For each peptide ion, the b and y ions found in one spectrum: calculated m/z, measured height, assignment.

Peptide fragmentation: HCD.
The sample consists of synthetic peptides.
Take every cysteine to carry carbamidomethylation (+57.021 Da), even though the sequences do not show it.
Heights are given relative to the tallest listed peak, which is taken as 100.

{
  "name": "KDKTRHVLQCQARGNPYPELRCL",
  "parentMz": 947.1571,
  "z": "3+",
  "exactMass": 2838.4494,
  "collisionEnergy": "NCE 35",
  "mz_values": [244.129, 292.133, 372.224, 448.234, 489.796, 561.318, 629.373, 697.870, 733.388, 787.413, 811.439, 839.950, 867.414, 896.971, 931.443, 987.985, 1027.029, 1037.520, 1047.529, 1106.049, 1140.077, 1196.619, 1218.594],
  "intensity_values": [16.67, 33.33, 12.50, 29.17, 8.33, 100.00, 22.92, 10.42, 12.50, 50.00, 16.67, 12.50, 10.42, 37.50, 16.67, 25.00, 39.58, 22.92, 33.33, 47.92, 70.83, 10.42, 16.67],
  "annotation": ["b_2", "y_2", "b_3", "y_3", "b_8++", "y_4", "b_5", "b_11++", "b_12++", "y_6", "b_13++", "b_14++", "y_14++", "b_15++", "y_15++", "y_16++", "b_17++", "y_17++", "y_8", "y_18++", "b_19++", "b_20++", "y_10"]
}

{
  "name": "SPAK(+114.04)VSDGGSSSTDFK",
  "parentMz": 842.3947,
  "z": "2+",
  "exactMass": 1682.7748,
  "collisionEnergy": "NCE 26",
  "mz_values": [147.113, 185.092, 256.129, 294.181, 498.267, 597.336, 695.808, 714.834, 750.352, 771.352, 798.879, 799.394, 828.373, 856.416, 885.395, 1000.422, 1087.454, 1186.522, 1275.581, 1390.608, 1428.660],
  "intensity_values": [5.00, 7.00, 4.00, 32.01, 54.98, 56.01, 4.00, 20.00, 26.00, 5.00, 21.00, 30.00, 8.00, 5.00, 34.01, 21.00, 100.00, 72.02, 5.00, 20.00, 6.00],
  "annotation": ["y_1", "b_2", "b_3", "y_2", "b_4", "b_5", "b_14++", "y_13++", "y_14++", "y_7", "y_15++", "b_7", "y_8", "b_8", "y_9", "y_10", "y_11", "y_12", "b_13", "b_14", "y_13"]
}

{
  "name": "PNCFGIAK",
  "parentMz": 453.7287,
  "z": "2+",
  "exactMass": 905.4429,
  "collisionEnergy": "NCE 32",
  "mz_values": [147.113, 212.103, 218.150, 331.234, 372.134, 388.255, 535.324, 576.224, 689.308, 695.354, 809.397],
  "intensity_values": [52.00, 38.99, 58.01, 8.00, 24.00, 34.01, 29.00, 24.00, 9.00, 52.00, 100.00],
  "annotation": ["y_1", "b_2", "y_2", "y_3", "b_3", "y_4", "y_5", "b_5", "b_6", "y_6", "y_7"]
}

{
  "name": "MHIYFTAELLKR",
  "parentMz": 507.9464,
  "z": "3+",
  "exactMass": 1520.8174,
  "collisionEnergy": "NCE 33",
  "mz_values": [175.119, 208.653, 265.195, 269.107, 303.214, 329.716, 365.235, 382.191, 397.189, 415.758, 416.298, 489.293, 529.382, 545.254, 570.824, 627.366, 658.425, 692.323, 695.896, 729.462, 793.370, 830.509, 864.407, 977.578, 993.450, 1140.641, 1253.725],
  "intensity_values": [45.00, 3.00, 17.00, 100.00, 20.00, 7.00, 10.00, 40.99, 3.00, 13.00, 45.00, 20.00, 54.00, 18.01, 31.01, 23.00, 52.98, 17.00, 13.00, 43.99, 9.00, 34.01, 7.00, 27.00, 7.00, 14.00, 1.00],
  "annotation": ["y_1", "y_3++", "y_4++", "b_2", "y_2", "y_5++", "y_6++", "b_3", "b_6++", "y_7++", "y_3", "y_8++", "y_4", "b_4", "y_9++", "y_10++", "y_5", "b_5", "y_11++", "y_6", "b_6", "y_7", "b_7", "y_8", "b_8", "y_9", "y_10"]
}

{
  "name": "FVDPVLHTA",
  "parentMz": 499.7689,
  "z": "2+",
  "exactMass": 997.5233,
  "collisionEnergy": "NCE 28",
  "mz_values": [191.103, 247.144, 319.187, 328.162, 362.171, 376.701, 441.246, 540.314, 637.367, 752.394, 851.462],
  "intensity_values": [9.00, 100.00, 13.00, 52.98, 50.98, 6.00, 20.00, 6.00, 68.02, 62.01, 8.00],
  "annotation": ["y_2", "b_2", "y_6++", "y_3", "b_3", "y_7++", "y_4", "y_5", "y_6", "y_7", "y_8"]
}